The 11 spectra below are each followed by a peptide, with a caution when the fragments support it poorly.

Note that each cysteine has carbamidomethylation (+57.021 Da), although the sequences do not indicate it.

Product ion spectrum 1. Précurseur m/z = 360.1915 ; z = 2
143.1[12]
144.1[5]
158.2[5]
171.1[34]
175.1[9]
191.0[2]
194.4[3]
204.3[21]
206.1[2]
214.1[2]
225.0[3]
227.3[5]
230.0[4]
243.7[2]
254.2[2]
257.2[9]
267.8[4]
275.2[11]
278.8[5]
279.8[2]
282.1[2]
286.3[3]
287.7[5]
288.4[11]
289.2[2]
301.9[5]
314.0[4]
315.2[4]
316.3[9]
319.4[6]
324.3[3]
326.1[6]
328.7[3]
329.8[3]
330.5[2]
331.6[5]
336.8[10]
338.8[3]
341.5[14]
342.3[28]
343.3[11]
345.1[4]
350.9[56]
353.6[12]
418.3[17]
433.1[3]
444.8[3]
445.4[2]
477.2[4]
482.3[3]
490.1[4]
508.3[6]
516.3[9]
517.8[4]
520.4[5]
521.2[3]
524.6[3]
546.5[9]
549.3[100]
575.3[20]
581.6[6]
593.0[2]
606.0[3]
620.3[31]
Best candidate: VAMVDGK 95%
Fragment annotation: 204.3 = y2; 418.3 = y4; 549.3 = y5; 275.2 = y5++; 620.3 = y6; 171.1 = b2; 516.3 = b5; 143.1 = a2; 350.9 = parent-H2O++

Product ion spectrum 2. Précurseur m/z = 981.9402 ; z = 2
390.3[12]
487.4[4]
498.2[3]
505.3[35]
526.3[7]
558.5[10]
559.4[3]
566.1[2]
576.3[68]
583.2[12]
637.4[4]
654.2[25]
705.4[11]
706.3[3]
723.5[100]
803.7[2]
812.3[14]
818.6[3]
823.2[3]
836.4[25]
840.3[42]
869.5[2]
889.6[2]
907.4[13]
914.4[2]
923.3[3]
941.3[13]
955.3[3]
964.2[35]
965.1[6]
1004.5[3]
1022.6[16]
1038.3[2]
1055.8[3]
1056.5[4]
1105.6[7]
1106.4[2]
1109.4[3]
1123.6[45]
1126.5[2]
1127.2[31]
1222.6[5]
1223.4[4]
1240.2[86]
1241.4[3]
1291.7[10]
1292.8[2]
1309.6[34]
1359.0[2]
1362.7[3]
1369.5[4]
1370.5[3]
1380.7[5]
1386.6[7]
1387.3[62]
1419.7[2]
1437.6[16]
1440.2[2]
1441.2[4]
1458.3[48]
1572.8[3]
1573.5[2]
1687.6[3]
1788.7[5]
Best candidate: (-17.03)-QNNWGAWTDALFADNTR 99%
Fragment annotation: 390.3 = y3; 505.3 = y4; 576.3 = y5; 723.5 = y6; 836.4 = y7; 907.4 = y8; 1022.6 = y9; 1123.6 = y10; 1309.6 = y11; 1380.7 = y12; 1437.6 = y13; 869.5 = y15++; 526.3 = b4; 583.2 = b5; 654.2 = b6; 840.3 = b7; 941.3 = b8; 1056.5 = b9; 1127.2 = b10; 1240.2 = b11; 1387.3 = b12; 1573.5 = b14; 1687.6 = b15; 1788.7 = b16; 705.4 = y6-H2O; 889.6 = y8-H2O; 1004.5 = y9-H2O; 1105.6 = y10-H2O; 1291.7 = y11-H2O; 1362.7 = y12-H2O; 1419.7 = y13-H2O; 566.1 = b5-NH3; 637.4 = b6-NH3; 823.2 = b7-NH3; 923.3 = b8-H2O; 1038.3 = b9-H2O; 1109.4 = b10-H2O; 1222.6 = b11-H2O; 1369.5 = b12-H2O; 498.2 = a4; 812.3 = a7 or y14++; 1241.4 = b11 iso1; 1292.8 = y11-H2O iso1

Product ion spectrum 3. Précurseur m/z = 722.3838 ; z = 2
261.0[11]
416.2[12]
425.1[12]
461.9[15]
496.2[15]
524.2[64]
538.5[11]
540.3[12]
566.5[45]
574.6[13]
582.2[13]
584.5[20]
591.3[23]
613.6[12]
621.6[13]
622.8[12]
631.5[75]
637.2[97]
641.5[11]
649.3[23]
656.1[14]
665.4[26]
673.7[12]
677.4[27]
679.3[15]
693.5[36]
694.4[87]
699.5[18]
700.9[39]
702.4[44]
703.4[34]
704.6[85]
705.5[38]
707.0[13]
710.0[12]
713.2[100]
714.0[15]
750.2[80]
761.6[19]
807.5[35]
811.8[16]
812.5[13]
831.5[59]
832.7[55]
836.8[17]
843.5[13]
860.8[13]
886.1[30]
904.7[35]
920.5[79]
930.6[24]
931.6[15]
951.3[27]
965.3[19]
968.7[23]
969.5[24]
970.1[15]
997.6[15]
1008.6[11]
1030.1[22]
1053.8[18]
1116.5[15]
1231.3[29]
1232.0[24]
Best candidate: (-17.03)-QNAQVLIQSNAFK 99%
Fragment annotation: 566.5 = y5; 694.4 = y6; 807.5 = y7; 920.5 = y8; 574.6 = y10++; 425.1 = b4; 524.2 = b5; 637.2 = b6; 750.2 = b7; 496.2 = a5; 713.2 = parent-H2O++

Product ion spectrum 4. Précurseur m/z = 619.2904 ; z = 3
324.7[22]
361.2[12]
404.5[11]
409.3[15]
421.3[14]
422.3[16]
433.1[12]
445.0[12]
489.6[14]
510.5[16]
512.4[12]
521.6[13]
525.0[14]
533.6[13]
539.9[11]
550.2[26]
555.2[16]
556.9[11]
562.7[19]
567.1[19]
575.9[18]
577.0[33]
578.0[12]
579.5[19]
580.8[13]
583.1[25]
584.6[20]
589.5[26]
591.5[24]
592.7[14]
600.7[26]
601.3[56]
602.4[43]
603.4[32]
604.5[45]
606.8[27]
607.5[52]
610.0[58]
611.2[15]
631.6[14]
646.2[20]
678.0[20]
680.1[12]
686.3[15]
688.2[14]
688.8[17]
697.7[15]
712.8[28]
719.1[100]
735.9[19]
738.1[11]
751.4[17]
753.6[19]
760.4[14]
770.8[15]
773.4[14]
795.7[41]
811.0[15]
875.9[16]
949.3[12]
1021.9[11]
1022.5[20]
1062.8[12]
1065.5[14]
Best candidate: FICTNLDNSLLDIACS 60%
Fragment annotation: 1065.5 = b9; 760.4 = b13++; 795.7 = b14++; 875.9 = b15++; 773.4 = y7-H2O

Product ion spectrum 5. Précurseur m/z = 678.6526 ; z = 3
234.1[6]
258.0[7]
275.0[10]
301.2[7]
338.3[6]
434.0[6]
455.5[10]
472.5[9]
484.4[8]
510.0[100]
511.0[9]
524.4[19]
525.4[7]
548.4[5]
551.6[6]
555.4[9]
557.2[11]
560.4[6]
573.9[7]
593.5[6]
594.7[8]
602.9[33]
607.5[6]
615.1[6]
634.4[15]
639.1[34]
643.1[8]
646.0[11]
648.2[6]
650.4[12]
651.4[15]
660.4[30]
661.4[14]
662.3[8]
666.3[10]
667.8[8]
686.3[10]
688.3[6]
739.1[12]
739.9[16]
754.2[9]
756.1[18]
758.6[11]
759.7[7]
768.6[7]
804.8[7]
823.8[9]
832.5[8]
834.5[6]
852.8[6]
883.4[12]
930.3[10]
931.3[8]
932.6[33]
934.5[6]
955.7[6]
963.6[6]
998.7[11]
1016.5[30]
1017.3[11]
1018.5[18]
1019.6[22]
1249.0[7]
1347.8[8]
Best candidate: AVTVGECLGEPYAYWYR 99%
Fragment annotation: 338.3 = y2; 524.4 = y3; 758.6 = y5; 1018.5 = y7; 510.0 = y7++; 602.9 = y9++; 832.5 = y13++; 932.6 = y15++; 1016.5 = b10; 639.1 = b12++; 1347.8 = b13; 756.1 = b14++; 930.3 = b16++; 650.4 = y10-H2O++; 548.4 = b11-H2O++; 557.2 = b6 or b11++; 525.4 = y3 iso1; 1017.3 = b10 iso1

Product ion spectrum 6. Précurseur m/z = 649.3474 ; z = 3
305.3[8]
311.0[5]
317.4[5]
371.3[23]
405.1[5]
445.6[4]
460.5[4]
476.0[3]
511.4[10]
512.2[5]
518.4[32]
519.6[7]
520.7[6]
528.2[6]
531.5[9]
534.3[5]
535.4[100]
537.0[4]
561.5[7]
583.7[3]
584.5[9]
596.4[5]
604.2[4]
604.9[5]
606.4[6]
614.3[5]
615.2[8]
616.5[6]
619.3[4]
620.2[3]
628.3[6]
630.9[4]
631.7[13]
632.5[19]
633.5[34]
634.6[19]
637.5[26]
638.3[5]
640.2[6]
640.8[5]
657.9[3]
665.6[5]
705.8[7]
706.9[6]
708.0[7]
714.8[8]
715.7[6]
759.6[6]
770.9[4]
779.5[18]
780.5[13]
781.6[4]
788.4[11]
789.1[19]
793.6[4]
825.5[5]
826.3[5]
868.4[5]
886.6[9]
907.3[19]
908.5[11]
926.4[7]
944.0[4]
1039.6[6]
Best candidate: WKNPDAITIQNFFPVR 98%
Fragment annotation: 371.3 = y3; 518.4 = y4; 779.5 = y6; 561.5 = y9++; 759.6 = y13++; 825.5 = b7; 926.4 = b8; 1039.6 = b9; 584.5 = b10++; 714.8 = b12++; 788.4 = b13++; 886.6 = b15++; 632.5 = b11-H2O++

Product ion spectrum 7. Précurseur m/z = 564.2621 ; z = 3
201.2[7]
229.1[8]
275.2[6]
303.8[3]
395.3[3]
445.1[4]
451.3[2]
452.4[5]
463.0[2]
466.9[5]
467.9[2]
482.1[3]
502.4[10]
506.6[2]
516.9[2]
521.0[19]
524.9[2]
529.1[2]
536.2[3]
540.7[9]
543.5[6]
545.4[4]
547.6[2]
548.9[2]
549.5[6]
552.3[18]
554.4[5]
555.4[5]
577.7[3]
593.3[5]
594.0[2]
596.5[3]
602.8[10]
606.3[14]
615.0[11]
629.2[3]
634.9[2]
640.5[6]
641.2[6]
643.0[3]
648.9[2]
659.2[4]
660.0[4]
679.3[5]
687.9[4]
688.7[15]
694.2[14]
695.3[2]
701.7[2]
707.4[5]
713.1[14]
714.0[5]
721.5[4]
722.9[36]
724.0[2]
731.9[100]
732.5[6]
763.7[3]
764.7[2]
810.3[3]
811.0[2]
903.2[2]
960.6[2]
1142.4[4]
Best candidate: DISFTDKYDGPGGYR 99%
Fragment annotation: 606.3 = y6; 721.5 = y7; 615.0 = y11++; 688.7 = y12++; 731.9 = y13++; 229.1 = b2; 679.3 = b6; 543.5 = b9++; 1142.4 = b10; 722.9 = y13-H2O++; 201.2 = a2

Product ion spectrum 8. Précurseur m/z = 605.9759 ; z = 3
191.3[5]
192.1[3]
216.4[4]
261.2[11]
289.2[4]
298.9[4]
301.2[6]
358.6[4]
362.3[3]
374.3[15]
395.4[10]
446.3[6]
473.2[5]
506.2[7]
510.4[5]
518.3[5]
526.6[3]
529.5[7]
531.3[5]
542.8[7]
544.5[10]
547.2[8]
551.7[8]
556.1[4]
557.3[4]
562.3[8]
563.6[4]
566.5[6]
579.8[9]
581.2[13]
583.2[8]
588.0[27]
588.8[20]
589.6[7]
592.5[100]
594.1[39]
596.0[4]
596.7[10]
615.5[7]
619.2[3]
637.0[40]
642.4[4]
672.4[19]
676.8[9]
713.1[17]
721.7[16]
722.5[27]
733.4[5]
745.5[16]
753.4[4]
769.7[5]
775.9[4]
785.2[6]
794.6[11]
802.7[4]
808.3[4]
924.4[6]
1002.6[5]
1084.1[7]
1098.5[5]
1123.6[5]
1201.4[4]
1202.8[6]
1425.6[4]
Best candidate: FGTGGTYTSETVAAVINK 90%
Fragment annotation: 261.2 = y2; 374.3 = y3; 544.5 = y5; 615.5 = y6; 637.0 = b13++; 672.4 = b14++; 721.7 = b15++; 542.8 = b11-H2O++; 592.5 = b12-H2O++; 713.1 = b15-H2O++

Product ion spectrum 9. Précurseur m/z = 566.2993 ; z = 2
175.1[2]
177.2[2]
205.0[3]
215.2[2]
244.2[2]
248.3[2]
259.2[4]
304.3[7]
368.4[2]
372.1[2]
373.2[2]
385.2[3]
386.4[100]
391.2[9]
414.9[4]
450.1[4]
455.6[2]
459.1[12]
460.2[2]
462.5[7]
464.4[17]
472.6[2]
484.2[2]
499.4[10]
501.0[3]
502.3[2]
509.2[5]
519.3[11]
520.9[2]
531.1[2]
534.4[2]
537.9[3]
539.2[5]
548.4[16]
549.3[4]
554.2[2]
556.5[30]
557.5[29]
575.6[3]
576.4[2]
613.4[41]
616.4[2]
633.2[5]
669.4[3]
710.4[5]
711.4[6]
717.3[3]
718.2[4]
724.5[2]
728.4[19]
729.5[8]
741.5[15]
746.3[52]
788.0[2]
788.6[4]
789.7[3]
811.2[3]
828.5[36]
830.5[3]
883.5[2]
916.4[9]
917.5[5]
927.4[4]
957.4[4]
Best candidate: GFVSQGGLPNR 99%
Fragment annotation: 386.4 = y3; 499.4 = y4; 556.5 = y5; 613.4 = y6; 741.5 = y7; 828.5 = y8; 414.9 = y8++; 464.4 = y9++; 537.9 = y10++; 205.0 = b2; 304.3 = b3; 391.2 = b4; 519.3 = b5; 633.2 = b7; 746.3 = b8; 957.4 = b10; 724.5 = y7-NH3; 373.2 = b4-H2O; 502.3 = b5-NH3; 728.4 = b8-H2O; 177.2 = a2; 548.4 = a6; 729.5 = b8-H2O iso1

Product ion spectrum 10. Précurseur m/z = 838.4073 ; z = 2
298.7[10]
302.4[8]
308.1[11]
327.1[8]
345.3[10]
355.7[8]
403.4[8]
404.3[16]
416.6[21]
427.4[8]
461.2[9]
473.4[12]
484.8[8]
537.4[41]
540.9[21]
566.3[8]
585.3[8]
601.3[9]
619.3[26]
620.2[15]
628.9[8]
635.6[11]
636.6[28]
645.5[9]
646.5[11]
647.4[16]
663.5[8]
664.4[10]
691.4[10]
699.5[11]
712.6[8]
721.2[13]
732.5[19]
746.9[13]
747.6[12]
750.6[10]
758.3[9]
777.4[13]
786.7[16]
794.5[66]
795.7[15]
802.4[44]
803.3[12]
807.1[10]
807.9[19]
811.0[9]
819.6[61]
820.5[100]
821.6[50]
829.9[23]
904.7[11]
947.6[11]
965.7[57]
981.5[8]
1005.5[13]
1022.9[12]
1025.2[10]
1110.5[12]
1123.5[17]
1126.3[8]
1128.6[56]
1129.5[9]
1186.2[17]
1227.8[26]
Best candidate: YDGLVYQSNYGAGLR 99%
Fragment annotation: 345.3 = y3; 416.6 = y4; 473.4 = y5; 636.6 = y6; 750.6 = y7; 965.7 = y9; 1128.6 = y10; 1227.8 = y11; 699.5 = y13++; 829.9 = parent-H2O++; 1129.5 = y10 iso1

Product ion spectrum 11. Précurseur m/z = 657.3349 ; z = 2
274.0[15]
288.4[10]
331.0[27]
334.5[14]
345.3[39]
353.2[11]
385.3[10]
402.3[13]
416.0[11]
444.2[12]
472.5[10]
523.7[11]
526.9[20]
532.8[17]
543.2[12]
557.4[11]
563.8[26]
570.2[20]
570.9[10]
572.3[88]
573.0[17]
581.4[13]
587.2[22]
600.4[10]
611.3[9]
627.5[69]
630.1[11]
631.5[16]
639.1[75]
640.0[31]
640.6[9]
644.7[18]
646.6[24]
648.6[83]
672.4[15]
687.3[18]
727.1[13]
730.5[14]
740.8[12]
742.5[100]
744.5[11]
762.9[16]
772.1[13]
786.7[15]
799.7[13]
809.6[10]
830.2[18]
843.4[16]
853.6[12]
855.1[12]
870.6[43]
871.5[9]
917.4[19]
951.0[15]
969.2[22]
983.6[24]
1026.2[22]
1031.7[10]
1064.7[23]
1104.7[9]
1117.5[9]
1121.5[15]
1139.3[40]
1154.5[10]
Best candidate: GLCLQDGPQGIR 99%
Fragment annotation: 288.4 = y2; 345.3 = y3; 570.2 = y5; 627.5 = y6; 742.5 = y7; 870.6 = y8; 983.6 = y9; 331.0 = b3; 444.2 = b4; 572.3 = b5; 687.3 = b6; 744.5 = b7; 1139.3 = b11; 1121.5 = b11-H2O; 648.6 = parent-H2O++; 871.5 = y8 iso1

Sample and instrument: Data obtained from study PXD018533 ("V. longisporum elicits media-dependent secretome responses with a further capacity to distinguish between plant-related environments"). Derived from Verticillium longisporum. The study compares the secreted proteins (exoproteome) of the vascular plant pathogen Verticillium longisporum grown in different media, including non-plant media, pectin-rich simulated xylem medium and xylem sap extracted from Brassica napus. Pre-grown mycelium was shifted into each medium for four days, and supernatant proteins were analysed by gel-based label-free LC-MS/MS. Supernatant proteins precipitated with TCA/acetone, separated by 12% SDS-PAGE, lanes cut into ten slices, in-gel trypsin digestion; C18 PepMap nano-LC with LTQ Velos Pro MS/MS; Proteome Discoverer Sequest/Mascot search, spectral counting. Enzymatic digestion was performed using trypsin. Note that the data were acquired on LTQ Orbitrap Velos with CID fragmentation. Fragment m/z values are accurate only to about 0.5.